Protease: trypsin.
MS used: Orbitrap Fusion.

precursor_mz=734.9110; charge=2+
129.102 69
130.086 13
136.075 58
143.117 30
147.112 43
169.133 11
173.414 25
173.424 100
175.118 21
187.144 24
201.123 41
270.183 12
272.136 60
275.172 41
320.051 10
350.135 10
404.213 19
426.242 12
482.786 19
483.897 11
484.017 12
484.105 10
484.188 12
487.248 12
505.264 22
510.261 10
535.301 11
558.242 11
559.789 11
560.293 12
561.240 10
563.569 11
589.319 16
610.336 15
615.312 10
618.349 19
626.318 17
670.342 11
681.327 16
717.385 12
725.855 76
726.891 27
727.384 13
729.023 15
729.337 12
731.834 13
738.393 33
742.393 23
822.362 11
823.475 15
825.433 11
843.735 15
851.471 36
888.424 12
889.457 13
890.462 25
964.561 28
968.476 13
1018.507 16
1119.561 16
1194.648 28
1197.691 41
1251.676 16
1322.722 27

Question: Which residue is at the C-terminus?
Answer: K = lysine.

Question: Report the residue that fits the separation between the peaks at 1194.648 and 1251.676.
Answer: The match is glycine (G): gap 57.028, residue mass 57.021.

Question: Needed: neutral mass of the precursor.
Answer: The value is 1467.807 Da, the product of (m/z − 1.00728) and 2.

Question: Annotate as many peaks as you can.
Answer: 147.112 [y1 +K], 275.172 [y3 +GA], 404.213 [y4 +E], 505.264 [y5 +T], 618.349 [y6 +L], 1197.691 [y12], 272.136 [b2 +RD], 610.336 [b6], 738.393 [b7 +Q], 851.471 [b8 +I], 426.242 [b8^2+], 964.561 [b9 +L], 482.786 [b9^2+], 1194.648 [b11 +TE], 1251.676 [b12 +G], 1322.722 [b13 +A], 129.102 [y1-18], 130.086 [y1-17], 201.123 [y2-17], 487.248 [y5-18], 589.319 [b11-17^2+]

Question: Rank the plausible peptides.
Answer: RDPAGLQILTEGAK
Conf.: almost certain

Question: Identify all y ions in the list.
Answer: y1, y3, y4, y5, y6 and y12.

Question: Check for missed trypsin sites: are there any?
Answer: Missed after R1; count 1.